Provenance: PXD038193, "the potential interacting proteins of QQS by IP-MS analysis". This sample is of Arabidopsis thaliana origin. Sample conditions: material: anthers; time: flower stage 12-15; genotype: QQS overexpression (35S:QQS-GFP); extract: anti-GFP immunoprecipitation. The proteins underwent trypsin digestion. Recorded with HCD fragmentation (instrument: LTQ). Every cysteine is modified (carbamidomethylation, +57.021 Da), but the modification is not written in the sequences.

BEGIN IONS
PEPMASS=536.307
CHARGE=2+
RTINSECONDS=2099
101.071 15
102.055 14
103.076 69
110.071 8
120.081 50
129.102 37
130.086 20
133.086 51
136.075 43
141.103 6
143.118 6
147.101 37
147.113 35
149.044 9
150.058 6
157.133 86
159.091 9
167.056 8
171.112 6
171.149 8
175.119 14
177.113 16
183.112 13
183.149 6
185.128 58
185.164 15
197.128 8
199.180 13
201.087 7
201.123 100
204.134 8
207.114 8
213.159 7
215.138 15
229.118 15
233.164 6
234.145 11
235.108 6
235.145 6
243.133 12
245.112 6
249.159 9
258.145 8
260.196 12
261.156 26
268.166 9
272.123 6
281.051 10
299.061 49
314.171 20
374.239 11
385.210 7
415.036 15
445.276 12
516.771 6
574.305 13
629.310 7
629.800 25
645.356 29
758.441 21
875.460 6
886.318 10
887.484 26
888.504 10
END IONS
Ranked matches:
1. ALELAEAIGGK, probability 99%
PTMs: none | Formula: C47H82N12O16 | Calculated mass: 1070.5972 Da | Bond coverage: 8 of 10 | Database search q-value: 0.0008 | Observed mass: 1070.599 Da
Peak assignments: [(102.06, "imm E"), (129.10, "y1-H2O"), (130.09, "y1-NH3"), (147.11, "y1"), (157.13, "a2"), (185.13, "b2"), (204.13, "y2"), (261.16, "y3"), (272.12, "internal AEA"), (314.17, "b3"), (374.24, "y4"), (385.21, "internal LAEA"), (445.28, "y5"), (645.36, "y7"), (758.44, "y8"), (887.48, "y9")]